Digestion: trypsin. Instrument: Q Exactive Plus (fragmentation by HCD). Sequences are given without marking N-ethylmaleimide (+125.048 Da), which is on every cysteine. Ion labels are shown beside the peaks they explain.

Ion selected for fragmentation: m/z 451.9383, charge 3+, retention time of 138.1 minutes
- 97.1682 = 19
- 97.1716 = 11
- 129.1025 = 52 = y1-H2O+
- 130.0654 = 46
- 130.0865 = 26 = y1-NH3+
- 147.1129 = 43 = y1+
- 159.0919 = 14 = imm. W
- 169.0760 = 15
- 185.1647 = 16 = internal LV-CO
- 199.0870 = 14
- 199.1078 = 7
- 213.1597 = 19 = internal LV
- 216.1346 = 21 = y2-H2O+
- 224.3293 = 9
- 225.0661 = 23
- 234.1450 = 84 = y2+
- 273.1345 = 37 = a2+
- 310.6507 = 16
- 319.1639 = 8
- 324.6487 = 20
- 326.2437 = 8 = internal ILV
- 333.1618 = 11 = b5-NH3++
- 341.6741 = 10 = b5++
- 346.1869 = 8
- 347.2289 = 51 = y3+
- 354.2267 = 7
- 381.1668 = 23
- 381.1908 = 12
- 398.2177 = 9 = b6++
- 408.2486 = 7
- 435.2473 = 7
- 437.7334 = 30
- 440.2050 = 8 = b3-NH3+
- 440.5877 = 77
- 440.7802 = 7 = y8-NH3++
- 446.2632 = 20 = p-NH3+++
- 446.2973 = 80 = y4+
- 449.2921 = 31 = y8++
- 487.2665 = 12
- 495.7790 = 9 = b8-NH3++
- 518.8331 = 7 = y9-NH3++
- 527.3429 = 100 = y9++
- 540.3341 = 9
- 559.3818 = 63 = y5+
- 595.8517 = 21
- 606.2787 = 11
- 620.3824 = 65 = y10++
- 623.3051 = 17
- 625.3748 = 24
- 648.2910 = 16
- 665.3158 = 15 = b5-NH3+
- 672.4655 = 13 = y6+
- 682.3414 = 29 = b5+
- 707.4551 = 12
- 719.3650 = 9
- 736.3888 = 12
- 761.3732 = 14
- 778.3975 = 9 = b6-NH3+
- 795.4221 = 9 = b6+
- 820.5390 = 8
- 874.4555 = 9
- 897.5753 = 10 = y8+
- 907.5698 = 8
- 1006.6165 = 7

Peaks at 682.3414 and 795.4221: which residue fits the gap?
The two peaks differ by 113.0807; this matches leucine or isoleucine (L/I), residue mass 113.0841.

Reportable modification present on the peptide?
Negative.

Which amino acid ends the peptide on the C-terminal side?
Lysine, K.

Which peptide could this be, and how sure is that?
NWRPQILVLSK, confident

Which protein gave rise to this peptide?
Kazachoc, isoform G (kcc, A0A0B4LGD3), residues 649 to 659.

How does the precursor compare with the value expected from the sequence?
The error is +0.2 ppm relative to the theoretical m/z of 451.9382.

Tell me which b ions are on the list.
b5 and b6.